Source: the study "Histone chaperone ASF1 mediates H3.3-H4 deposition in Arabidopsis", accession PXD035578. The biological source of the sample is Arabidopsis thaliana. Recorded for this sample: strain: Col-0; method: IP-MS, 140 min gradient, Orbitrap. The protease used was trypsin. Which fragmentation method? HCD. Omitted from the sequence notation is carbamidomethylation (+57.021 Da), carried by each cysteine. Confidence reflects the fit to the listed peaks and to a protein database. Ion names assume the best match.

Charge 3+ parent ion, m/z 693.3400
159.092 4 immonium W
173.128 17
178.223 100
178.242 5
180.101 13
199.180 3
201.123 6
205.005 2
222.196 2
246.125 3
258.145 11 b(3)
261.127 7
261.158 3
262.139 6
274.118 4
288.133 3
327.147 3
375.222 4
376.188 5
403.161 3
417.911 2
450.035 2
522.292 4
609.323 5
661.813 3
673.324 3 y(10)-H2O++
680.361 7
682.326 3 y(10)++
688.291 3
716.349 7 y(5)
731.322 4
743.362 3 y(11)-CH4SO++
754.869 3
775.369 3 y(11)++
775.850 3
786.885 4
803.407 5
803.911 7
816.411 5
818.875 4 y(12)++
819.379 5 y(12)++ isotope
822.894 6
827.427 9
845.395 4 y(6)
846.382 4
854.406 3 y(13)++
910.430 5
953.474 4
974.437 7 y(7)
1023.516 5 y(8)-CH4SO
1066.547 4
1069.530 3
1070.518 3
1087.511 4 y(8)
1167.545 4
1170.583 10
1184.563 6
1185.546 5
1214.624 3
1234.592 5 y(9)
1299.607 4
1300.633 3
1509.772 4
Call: SGLLASWEFLEEHM(+15.99)ERK 0.99
Modified residues: oxidation on M14
Formula: C92H140N24O29S
Mass error: +2.1 ppm
Share of listed intensity explained: 18%
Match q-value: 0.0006
Protein: Acetyl-CoA carboxylase 1 (ACC1, Q38970)
Protein positions: 1096-1112
Neutral mass: 2076.998 Da
Order not shown by the fragments: S1-L3, H13-K17